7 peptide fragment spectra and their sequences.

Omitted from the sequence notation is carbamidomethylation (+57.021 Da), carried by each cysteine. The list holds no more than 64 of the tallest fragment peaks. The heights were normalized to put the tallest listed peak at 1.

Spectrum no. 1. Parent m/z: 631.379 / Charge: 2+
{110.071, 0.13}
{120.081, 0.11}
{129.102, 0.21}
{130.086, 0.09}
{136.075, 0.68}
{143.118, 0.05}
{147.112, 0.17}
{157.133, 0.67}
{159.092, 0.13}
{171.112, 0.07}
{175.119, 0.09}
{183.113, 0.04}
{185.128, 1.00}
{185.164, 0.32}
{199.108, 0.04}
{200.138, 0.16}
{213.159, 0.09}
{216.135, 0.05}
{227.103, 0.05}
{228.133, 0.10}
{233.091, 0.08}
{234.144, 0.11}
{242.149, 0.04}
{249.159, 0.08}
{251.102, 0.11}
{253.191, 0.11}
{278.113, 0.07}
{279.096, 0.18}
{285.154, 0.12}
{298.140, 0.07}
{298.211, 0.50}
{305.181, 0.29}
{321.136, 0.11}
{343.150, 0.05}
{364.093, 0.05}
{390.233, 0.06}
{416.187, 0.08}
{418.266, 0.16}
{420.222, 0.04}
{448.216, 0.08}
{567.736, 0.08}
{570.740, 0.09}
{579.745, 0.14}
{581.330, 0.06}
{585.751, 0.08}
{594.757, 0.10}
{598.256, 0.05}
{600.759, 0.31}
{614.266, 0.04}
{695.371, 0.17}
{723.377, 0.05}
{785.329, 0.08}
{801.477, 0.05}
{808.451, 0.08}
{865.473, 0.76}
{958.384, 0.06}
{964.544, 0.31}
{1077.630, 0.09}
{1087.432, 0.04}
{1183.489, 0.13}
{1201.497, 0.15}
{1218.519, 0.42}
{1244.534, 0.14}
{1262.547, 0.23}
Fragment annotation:
y1: 147.112
y3: 305.181
y4: 418.266
y5: 581.330
y6: 695.371
y7: 808.451
y8: 865.473
y9: 964.544
y10: 1077.630
b2: 185.128
b3: 298.211
y1-H2O: 129.102
y1-NH3: 130.086
a2: 157.133
GI-CO internal: 143.118
GI internal: 171.112
LV-CO internal: 185.164
IN-CO internal: 200.138
LV internal: 213.159
IN internal: 228.133
NY internal: 278.113
GIN internal: 285.154
GINY internal: 448.216
Imm-Y: 136.075
Interpretation: ALLVGINYIGTK
Certainty: 0.99
Close rivals: none
Formula: C59H100N14O16
Monoisotopic mass: 1260.7442 Da
Neutral mass: 1260.743 Da

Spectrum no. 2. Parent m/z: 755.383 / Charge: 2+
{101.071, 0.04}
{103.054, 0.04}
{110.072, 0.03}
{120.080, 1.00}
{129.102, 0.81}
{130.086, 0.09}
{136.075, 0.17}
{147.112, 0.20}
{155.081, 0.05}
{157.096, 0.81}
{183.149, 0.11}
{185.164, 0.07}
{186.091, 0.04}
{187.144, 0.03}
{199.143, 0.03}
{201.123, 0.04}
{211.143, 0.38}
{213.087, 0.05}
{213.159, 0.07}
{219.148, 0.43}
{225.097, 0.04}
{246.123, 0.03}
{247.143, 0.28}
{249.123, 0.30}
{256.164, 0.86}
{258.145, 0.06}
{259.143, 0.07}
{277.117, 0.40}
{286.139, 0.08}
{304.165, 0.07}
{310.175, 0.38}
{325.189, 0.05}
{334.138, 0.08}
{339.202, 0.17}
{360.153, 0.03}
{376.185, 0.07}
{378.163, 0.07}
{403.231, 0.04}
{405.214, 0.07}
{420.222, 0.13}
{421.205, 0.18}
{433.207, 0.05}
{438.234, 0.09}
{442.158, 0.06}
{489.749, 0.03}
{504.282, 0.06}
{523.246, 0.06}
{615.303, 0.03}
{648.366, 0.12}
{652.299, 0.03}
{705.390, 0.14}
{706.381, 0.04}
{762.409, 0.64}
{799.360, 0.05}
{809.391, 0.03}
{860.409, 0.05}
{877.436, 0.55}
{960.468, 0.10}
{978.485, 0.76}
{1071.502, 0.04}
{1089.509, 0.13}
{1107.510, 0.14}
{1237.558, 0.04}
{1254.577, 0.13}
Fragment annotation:
y1: 147.112
y2: 310.175
y6: 706.381
y8: 877.436
y9: 978.485
y9(2+): 489.749
b2: 157.096
b3: 256.164
b4: 403.231
y1-NH3: 130.086
y3-H2O: 421.205
y8-NH3: 860.409
y9-H2O: 960.468
y10-H2O: 1089.509
y11-NH3: 1237.558
b6-H2O: 615.303
a2: 129.102
GP internal: 155.081
PL-CO internal: 183.149
VV internal: 199.143
PL internal: 211.143
VF-CO internal: 219.148
VF internal: 247.143
FE-CO internal: 249.123
FE internal: 277.117
FET-H2O internal: 360.153
VFE internal: 376.185
FET internal: 378.163
Imm-F: 120.080
Imm-Y: 136.075
Interpretation: GVVFETNGGPLEYK
Certainty: 0.99
Close rivals: none
Formula: C69H104N16O22
Monoisotopic mass: 1508.7511 Da
Neutral mass: 1508.751 Da

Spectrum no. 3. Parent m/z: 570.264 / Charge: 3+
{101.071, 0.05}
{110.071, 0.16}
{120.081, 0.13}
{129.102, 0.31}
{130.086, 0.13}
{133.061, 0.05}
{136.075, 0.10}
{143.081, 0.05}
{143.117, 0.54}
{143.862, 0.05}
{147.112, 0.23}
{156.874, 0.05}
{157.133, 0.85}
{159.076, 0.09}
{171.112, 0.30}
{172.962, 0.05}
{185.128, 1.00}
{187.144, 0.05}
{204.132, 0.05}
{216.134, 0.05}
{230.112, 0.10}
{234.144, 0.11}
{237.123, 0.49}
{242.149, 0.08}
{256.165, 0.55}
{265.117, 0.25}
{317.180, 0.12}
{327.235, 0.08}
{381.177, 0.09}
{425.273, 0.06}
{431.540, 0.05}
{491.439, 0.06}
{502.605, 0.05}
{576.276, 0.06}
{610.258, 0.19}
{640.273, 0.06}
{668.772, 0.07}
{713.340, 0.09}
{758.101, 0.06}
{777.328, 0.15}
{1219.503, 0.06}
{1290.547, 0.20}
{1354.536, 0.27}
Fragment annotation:
y1: 147.112
y2: 234.144
y3: 381.177
y5: 640.273
y6: 777.328
y12: 1354.536
b2: 185.128
b3: 256.165
y1-H2O: 129.102
y1-NH3: 130.086
y2-H2O: 216.134
y3-CH4SO: 317.180
y5-CH4SO: 576.276
y6-CH4SO: 713.340
y11-CH4SO: 1219.503
y12-CH4SO: 1290.547
y12-H2O(2+): 668.772
a2: 157.133
AA internal: 143.081
AV-CO internal: 143.117
GT internal: 159.076
AV internal: 171.112
AGT internal: 230.112
AAV internal: 242.149
Imm-H: 110.071
Interpretation: LAAVAGTSTCHCVM[Oxidation]SK
Certainty: 0.99
Close rivals: none
Formula: C68H117N21O24S3
Monoisotopic mass: 1707.7742 Da
Neutral mass: 1707.770 Da

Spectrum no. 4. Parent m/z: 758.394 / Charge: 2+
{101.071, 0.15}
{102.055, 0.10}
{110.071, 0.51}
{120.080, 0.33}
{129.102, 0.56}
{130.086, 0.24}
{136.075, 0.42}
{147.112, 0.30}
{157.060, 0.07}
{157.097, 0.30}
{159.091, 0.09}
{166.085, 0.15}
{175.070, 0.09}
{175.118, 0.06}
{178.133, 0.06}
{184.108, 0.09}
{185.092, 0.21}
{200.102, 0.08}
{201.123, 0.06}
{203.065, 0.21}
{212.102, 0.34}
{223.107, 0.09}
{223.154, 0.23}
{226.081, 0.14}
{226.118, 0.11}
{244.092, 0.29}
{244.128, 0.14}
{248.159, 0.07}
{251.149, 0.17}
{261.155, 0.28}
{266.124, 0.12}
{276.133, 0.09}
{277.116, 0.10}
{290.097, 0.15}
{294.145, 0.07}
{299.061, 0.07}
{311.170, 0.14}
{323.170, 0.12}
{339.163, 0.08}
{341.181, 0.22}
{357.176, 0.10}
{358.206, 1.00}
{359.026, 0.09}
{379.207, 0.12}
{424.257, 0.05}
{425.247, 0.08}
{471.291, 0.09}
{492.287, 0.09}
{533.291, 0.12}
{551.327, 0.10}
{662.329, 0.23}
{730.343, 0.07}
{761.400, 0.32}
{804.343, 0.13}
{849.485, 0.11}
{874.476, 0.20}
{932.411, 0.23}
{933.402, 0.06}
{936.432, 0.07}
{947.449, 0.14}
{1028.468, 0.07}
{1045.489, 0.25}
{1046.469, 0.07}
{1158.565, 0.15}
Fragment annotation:
y1: 147.112
y2: 261.155
y3: 358.206
y4: 471.291
y7: 849.485
y7(2+): 425.247
b2: 203.065
b3: 290.097
b7: 804.343
b8: 932.411
b9: 1045.489
b10: 1158.565
y1-H2O: 129.102
y1-NH3: 130.086
y2-NH3: 244.128
y3-NH3: 341.181
b9-NH3: 1028.468
a2: 175.070
PN-CO internal: 184.108
PN internal: 212.102
LH-CO internal: 223.154
LH internal: 251.149
HQ internal: 266.124
LHQ internal: 379.207
LHQI internal: 492.287
Imm-Q: 101.071
Imm-H: 110.071
Imm-Y: 136.075
Interpretation: SDSYTLHQILPNK
Certainty: 0.99
Close rivals: none
Formula: C67H106N18O22
Monoisotopic mass: 1514.7729 Da
Neutral mass: 1514.773 Da

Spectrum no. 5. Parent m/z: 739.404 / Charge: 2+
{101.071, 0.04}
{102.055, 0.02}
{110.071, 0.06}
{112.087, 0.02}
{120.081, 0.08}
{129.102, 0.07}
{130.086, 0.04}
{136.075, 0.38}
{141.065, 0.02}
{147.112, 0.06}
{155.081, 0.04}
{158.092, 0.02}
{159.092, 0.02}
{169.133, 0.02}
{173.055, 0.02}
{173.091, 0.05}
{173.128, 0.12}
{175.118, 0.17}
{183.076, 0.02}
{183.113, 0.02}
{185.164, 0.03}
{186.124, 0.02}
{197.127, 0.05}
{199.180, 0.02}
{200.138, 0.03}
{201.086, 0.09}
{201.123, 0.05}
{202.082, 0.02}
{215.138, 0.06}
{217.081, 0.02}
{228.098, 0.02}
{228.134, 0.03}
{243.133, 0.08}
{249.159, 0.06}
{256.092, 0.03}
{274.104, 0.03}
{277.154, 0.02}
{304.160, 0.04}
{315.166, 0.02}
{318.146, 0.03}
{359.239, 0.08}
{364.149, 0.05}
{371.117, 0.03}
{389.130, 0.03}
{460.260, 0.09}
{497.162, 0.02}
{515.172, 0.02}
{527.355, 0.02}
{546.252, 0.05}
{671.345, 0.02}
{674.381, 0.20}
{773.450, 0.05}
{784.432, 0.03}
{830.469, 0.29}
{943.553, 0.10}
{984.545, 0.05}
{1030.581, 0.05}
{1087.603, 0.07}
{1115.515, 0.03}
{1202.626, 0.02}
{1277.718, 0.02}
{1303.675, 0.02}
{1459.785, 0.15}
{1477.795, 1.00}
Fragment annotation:
y1: 175.118
y2: 304.160
y3: 460.260
y10: 1277.718
b2: 201.086
b3: 364.149
b11: 1303.675
y1-NH3: 158.092
y5-NH3: 671.345
y6-NH3: 784.432
y8-NH3: 984.545
b2-H2O: 183.076
b5-H2O: 546.252
a1: 102.055
a2: 173.091
precursor: 1477.795
Imm-R-NH3: 112.087
Imm-Y: 136.075
Interpretation: EAYLSILLDRER
Certainty: 0.90
Close rivals: none
Formula: C65H108N18O21
Monoisotopic mass: 1476.7936 Da
Neutral mass: 1476.793 Da

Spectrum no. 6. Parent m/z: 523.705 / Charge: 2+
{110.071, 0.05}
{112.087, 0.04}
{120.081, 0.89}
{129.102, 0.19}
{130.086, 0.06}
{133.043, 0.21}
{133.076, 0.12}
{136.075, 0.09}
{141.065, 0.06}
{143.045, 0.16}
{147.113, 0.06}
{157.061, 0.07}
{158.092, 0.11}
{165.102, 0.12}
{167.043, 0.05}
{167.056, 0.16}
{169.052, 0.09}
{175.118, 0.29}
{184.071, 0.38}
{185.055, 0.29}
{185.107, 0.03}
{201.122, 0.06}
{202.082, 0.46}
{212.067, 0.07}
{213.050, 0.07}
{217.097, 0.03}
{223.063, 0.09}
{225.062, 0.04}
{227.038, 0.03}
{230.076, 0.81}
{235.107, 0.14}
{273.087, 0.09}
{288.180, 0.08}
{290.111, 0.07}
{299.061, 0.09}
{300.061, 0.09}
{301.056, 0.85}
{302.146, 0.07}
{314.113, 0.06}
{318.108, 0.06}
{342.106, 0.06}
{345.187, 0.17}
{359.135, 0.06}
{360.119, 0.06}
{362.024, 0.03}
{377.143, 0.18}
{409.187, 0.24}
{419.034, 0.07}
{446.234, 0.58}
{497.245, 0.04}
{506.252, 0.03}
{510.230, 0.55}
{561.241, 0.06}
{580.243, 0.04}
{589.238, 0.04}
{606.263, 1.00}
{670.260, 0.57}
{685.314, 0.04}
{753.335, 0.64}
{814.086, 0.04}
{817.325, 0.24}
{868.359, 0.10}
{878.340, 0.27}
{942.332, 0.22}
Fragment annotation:
y1: 175.118
y3: 409.187
y4: 510.230
y5: 670.260
y6: 817.325
b2: 230.076
b3: 377.143
y1-NH3: 158.092
y3-CH4SO: 345.187
y4-CH4SO: 446.234
y5-CH4SO: 606.263
y6-CH4SO: 753.335
y7-CH4SO: 868.359
b2-H2O: 212.067
b2-NH3: 213.050
b3-H2O: 359.135
b3-NH3: 360.119
a2: 202.082
Imm-R-NH3: 112.087
Imm-F: 120.081
Imm-C(cam): 133.043
Interpretation: NDFCTSM[Oxidation]R
Certainty: 0.99
Close rivals: none
Formula: C40H63N13O16S2
Monoisotopic mass: 1045.3957 Da
Neutral mass: 1045.395 Da

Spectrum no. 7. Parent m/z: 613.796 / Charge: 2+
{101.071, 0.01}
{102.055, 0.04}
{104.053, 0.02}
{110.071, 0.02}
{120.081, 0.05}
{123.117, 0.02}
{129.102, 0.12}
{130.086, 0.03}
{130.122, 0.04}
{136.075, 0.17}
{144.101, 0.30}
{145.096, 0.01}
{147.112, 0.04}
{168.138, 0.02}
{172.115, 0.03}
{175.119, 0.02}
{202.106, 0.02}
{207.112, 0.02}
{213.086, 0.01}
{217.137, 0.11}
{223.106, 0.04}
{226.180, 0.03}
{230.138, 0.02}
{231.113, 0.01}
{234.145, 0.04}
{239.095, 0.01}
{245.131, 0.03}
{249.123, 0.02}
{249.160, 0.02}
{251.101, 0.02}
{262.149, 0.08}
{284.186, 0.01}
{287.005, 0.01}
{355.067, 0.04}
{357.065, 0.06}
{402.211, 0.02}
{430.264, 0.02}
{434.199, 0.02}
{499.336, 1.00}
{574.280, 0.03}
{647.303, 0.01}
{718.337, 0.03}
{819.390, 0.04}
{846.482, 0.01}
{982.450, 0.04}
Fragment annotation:
y1: 175.119
y2: 262.149
y4: 434.199
y6: 647.303
y7: 718.337
y8: 819.390
y9: 982.450
b2: 245.131
a2: 217.137
Imm-M: 104.053
Imm-Y: 136.075
Interpretation: MLYTANVGDSR
Certainty: 0.99
Close rivals: none
Formula: C51H83N15O18S
Monoisotopic mass: 1225.5761 Da
Neutral mass: 1225.577 Da

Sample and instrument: The analysed material came from Saccharomycopsis capsularis. The protease used was trypsin. Spectra from Q Exactive. Multiply charged fragments may be listed at their singly charged m/z, since the data were charge-deconvoluted.